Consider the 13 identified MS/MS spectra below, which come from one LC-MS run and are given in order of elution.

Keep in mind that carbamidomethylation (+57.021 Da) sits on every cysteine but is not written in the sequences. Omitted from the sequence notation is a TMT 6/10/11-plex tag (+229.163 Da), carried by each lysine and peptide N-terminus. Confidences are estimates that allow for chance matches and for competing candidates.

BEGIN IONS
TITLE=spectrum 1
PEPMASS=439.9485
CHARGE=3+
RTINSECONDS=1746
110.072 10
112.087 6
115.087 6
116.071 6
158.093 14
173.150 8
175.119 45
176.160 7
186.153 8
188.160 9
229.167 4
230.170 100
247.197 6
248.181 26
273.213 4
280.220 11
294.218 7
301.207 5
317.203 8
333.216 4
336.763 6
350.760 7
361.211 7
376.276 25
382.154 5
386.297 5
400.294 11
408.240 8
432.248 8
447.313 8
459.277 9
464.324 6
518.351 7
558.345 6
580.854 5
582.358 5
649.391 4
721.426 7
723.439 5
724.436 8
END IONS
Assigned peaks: [(175.12, "y1"), (294.22, "b1²⁺"), (350.76, "b2²⁺"), (400.29, "b3²⁺"), (464.32, "b4²⁺"), (158.09, "y1-NH3"), (112.09, "R-NH3 immonium"), (230.17, "intact tag")]
Top candidate: KLVQSER 99%
Calculated monoisotopic mass: 1316.8182 Da
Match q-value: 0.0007

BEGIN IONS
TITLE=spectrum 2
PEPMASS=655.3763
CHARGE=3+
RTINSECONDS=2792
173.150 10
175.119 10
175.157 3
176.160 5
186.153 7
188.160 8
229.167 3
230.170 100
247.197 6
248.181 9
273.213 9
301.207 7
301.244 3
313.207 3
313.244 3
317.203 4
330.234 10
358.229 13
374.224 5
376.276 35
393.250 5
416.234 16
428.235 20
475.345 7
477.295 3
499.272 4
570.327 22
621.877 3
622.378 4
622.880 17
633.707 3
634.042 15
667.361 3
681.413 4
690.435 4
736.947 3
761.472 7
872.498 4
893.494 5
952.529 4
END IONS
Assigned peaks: [(376.28, "y1"), (475.35, "y2"), (690.44, "y4"), (761.47, "y5"), (736.95, "y10²⁺"), (428.24, "b2-CH4SO"), (634.04, "p-CH4SO³⁺"), (230.17, "intact tag")]
Top candidate: M[Oxidation]DKPAADASQVK 90%
Calculated monoisotopic mass: 1963.1017 Da
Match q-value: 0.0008

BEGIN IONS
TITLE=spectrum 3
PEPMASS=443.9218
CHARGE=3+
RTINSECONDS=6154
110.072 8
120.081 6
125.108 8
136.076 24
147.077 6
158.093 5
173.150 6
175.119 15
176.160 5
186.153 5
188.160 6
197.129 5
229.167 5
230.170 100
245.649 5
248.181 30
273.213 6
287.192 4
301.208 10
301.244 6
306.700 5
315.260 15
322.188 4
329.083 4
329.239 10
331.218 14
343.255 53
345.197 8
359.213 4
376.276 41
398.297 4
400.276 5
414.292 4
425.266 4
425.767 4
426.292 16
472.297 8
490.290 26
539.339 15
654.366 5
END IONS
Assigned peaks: [(376.28, "y1"), (539.34, "y2"), (654.37, "y3"), (343.26, "b1"), (490.29, "b2"), (426.29, "b2-CH4SO"), (315.26, "a1"), (136.08, "Y immonium"), (230.17, "intact tag")]
Top candidate: LM[Oxidation]VSDYK 99%
Calculated monoisotopic mass: 1328.7416 Da
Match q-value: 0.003

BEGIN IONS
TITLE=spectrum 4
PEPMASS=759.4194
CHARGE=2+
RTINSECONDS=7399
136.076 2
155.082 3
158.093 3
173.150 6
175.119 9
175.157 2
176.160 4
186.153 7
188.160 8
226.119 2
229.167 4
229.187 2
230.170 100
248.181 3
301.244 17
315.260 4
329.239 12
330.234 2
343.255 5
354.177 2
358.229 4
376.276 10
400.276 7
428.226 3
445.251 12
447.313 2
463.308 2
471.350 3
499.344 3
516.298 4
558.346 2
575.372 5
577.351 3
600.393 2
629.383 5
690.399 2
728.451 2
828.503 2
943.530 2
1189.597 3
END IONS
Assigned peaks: [(175.12, "y1"), (445.25, "y4"), (1189.60, "y11"), (329.24, "b1"), (158.09, "y1-NH3"), (428.23, "y4-NH3"), (301.24, "a1"), (226.12, "PGA internal"), (354.18, "PGAQ internal"), (136.08, "Y immonium"), (230.17, "intact tag")]
Top candidate: VPGAQYLDNGVR 90%
Calculated monoisotopic mass: 1516.8201 Da
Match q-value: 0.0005

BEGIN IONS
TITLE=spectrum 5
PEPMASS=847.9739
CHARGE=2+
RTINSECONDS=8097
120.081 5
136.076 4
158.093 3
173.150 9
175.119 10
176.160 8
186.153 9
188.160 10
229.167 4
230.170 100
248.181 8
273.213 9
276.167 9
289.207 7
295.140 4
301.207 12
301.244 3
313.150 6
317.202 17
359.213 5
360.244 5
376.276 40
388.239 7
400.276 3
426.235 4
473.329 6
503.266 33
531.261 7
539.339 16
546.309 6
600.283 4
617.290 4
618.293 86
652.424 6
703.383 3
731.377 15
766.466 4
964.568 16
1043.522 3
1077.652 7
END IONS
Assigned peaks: [(376.28, "y1"), (539.34, "y2"), (652.42, "y3"), (766.47, "y4"), (964.57, "y6"), (1077.65, "y7"), (317.20, "b1"), (388.24, "b2"), (503.27, "b3"), (618.29, "b4"), (731.38, "b5"), (1043.52, "b8"), (600.28, "b4-H2O"), (289.21, "a1"), (360.24, "a2"), (703.38, "a5"), (295.14, "PTN-H2O internal"), (313.15, "PTN internal"), (426.24, "LPTN internal"), (136.08, "Y immonium"), (230.17, "intact tag")]
Top candidate: SADDLPTNLYK 99%
Calculated monoisotopic mass: 1693.9292 Da
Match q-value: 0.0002

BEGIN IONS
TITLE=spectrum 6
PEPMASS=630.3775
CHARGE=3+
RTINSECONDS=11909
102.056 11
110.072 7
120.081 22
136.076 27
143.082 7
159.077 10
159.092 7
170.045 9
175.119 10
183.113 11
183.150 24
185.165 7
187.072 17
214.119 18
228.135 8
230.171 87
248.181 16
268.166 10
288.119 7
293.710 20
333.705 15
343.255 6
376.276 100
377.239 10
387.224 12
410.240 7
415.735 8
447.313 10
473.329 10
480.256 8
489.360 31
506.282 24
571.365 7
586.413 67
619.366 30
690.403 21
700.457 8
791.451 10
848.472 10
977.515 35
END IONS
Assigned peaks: [(376.28, "y1"), (489.36, "y2"), (586.41, "y3"), (293.71, "y3²⁺"), (700.46, "y4"), (377.24, "b1"), (506.28, "b2"), (619.37, "b3"), (690.40, "b4"), (791.45, "b5"), (848.47, "b6"), (977.52, "b7"), (159.08, "TG internal"), (187.07, "GE internal"), (228.14, "LN internal"), (288.12, "TGE internal"), (102.06, "E immonium"), (120.08, "F immonium"), (230.17, "intact tag")]
Top candidate: FEIATGEVLNPIK 99%
Calculated monoisotopic mass: 1888.1075 Da
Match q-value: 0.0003

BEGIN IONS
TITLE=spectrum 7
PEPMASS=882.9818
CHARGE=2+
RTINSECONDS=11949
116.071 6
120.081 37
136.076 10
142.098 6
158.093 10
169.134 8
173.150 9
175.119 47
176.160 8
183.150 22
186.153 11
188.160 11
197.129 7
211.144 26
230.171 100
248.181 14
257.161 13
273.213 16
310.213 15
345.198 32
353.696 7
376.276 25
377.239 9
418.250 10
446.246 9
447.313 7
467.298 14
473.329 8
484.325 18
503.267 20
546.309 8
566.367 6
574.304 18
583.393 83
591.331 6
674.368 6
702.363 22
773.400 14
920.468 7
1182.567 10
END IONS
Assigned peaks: [(175.12, "y1"), (484.33, "y4"), (583.39, "y5"), (345.20, "b1"), (446.25, "b2"), (503.27, "b3"), (574.30, "b4"), (702.36, "b5"), (773.40, "b6"), (920.47, "b7"), (1182.57, "b9"), (158.09, "y1-NH3"), (257.16, "y2-NH3"), (467.30, "y4-NH3"), (566.37, "y5-NH3"), (418.25, "a2"), (546.31, "a4"), (674.37, "a5"), (169.13, "VP-CO internal"), (183.15, "PL-CO internal"), (197.13, "VP internal"), (211.14, "PL internal"), (310.21, "VPL internal"), (120.08, "F immonium"), (230.17, "intact tag")]
Top candidate: DTGAQAFFDVPLVR 99%
Calculated monoisotopic mass: 1763.9409 Da
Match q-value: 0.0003

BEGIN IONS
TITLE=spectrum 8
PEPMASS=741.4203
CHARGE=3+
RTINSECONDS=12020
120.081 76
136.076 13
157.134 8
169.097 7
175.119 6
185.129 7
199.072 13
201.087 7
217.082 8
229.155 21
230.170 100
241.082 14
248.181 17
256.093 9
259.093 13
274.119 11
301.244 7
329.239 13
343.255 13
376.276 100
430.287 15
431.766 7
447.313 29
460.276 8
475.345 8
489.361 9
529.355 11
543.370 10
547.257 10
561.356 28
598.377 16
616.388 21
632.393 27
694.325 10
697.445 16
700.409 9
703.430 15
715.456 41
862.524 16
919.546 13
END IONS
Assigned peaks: [(376.28, "y1"), (447.31, "y2"), (561.36, "y3"), (632.39, "y4"), (703.43, "y5"), (343.26, "b1"), (430.29, "b2"), (529.36, "b3"), (616.39, "b4"), (715.46, "b5"), (862.52, "b6"), (919.55, "b7"), (598.38, "b4-H2O"), (697.45, "b5-H2O"), (157.13, "AL-CO internal"), (185.13, "AL internal"), (199.07, "SE-H2O internal"), (201.09, "EA internal"), (217.08, "SE internal"), (241.08, "EE-H2O internal"), (259.09, "EE internal"), (120.08, "F immonium"), (230.17, "intact tag")]
Top candidate: LSVSVFGSEEALAAANAK 99%
Calculated monoisotopic mass: 2221.2360 Da
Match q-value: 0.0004

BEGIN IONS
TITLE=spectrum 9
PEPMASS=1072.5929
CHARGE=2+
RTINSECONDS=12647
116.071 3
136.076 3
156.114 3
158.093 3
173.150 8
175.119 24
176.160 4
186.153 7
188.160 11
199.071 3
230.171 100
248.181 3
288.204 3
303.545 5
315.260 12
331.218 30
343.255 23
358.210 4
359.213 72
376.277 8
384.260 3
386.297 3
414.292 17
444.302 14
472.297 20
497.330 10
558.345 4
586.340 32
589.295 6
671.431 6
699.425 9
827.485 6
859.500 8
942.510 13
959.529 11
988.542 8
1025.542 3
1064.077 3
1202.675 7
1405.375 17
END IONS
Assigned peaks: [(175.12, "y1"), (288.20, "y2"), (859.50, "y8"), (988.54, "y9"), (1202.68, "y11"), (359.21, "b1"), (472.30, "b2"), (586.34, "b3"), (699.43, "b4"), (827.49, "b5"), (942.51, "b6"), (158.09, "y1-NH3"), (384.26, "y3-NH3"), (1025.54, "b7-H2O"), (331.22, "a1"), (444.30, "a2"), (558.35, "a3"), (671.43, "a4"), (1064.08, "p-NH3²⁺"), (230.17, "intact tag")]
Top candidate: EINLQDTLENTGVSLIR 99%
Calculated monoisotopic mass: 2143.1688 Da
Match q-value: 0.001

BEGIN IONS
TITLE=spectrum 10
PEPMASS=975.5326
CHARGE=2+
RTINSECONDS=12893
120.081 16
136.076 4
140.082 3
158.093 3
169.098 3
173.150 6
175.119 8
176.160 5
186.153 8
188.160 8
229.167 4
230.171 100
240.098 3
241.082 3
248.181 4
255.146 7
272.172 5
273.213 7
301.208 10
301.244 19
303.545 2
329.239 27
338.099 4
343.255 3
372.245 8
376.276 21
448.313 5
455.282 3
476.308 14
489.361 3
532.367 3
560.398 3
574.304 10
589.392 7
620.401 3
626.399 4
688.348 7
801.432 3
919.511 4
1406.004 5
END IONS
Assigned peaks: [(175.12, "y1"), (272.17, "y2"), (626.40, "y5"), (329.24, "b1"), (476.31, "b2"), (589.39, "b3"), (919.51, "b6"), (158.09, "y1-NH3"), (255.15, "y2-NH3"), (301.24, "a1"), (448.31, "a2"), (120.08, "F immonium"), (230.17, "intact tag")]
Top candidate: VFISENFEEQLLPR 99%
Calculated monoisotopic mass: 1949.0461 Da
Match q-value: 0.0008

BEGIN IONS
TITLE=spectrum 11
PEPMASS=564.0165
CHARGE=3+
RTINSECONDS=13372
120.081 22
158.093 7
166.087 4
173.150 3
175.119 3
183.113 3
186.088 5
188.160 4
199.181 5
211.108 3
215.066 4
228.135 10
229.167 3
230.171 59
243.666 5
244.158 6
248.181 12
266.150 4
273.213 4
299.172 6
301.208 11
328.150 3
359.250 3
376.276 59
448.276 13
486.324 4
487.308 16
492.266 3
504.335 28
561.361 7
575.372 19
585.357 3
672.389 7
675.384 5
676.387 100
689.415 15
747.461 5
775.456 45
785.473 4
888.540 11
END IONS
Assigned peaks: [(376.28, "y1"), (504.34, "y2"), (575.37, "y3"), (689.42, "y4"), (301.21, "b1"), (448.28, "b2"), (561.36, "b3"), (676.39, "b4"), (775.46, "b5"), (888.54, "b6"), (359.25, "y1-NH3"), (486.32, "y2-H2O"), (487.31, "y2-NH3"), (244.16, "y2-NH3²⁺"), (672.39, "y4-NH3"), (785.47, "y5-NH3"), (273.21, "a1"), (747.46, "a5"), (158.09, "NA-CO internal"), (186.09, "NA internal"), (228.14, "LN internal"), (299.17, "LNA internal"), (120.08, "F immonium"), (230.17, "intact tag")]
Top candidate: AFLDVILNAQK 99%
Calculated monoisotopic mass: 1689.0231 Da
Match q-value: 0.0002

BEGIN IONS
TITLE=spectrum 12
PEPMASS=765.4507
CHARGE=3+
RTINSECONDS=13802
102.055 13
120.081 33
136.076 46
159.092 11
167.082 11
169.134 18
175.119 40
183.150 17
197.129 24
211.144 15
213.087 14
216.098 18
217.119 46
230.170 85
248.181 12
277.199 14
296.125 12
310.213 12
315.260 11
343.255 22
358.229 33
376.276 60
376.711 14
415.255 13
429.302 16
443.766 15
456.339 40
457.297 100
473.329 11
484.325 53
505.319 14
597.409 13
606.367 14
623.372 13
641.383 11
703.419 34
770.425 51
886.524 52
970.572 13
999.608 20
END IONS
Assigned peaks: [(175.12, "y1"), (484.33, "y4"), (597.41, "y5"), (970.57, "y9"), (358.23, "b2"), (457.30, "b3"), (641.38, "b5"), (770.43, "b6"), (623.37, "b5-H2O"), (429.30, "a3"), (310.21, "PLV internal"), (102.06, "E immonium"), (230.17, "intact tag")]
Top candidate: GAVPSELSQLLGTSQLPLVR 90%
Calculated monoisotopic mass: 2293.3208 Da
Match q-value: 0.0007

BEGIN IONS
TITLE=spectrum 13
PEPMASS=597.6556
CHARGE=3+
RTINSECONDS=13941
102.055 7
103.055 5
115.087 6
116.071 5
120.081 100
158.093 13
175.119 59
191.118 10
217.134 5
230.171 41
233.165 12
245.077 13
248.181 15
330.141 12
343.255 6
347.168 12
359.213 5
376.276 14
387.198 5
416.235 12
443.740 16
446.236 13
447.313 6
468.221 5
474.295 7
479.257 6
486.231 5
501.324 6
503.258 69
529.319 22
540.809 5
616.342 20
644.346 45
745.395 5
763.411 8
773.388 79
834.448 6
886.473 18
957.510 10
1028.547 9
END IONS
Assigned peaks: [(175.12, "y1"), (347.17, "y3"), (446.24, "y4"), (503.26, "y5"), (616.34, "y6"), (763.41, "y7"), (834.45, "y8"), (359.21, "b1"), (416.24, "b2"), (529.32, "b3"), (644.35, "b4"), (773.39, "b5"), (886.47, "b6"), (957.51, "b7"), (1028.55, "b8"), (158.09, "y1-NH3"), (330.14, "y3-NH3"), (486.23, "y5-NH3"), (745.40, "y7-H2O"), (501.32, "a3"), (245.08, "DE internal"), (102.06, "E immonium"), (120.08, "F immonium"), (230.17, "intact tag")]
Top candidate: EGIDELAAFLGVGDR 99%
Calculated monoisotopic mass: 1789.9413 Da
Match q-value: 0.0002

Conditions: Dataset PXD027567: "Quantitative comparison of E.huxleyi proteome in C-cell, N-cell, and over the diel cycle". This sample is of Emiliania huxleyi origin. Protease used: trypsin. These are HCD spectra acquired on Q Exactive HF.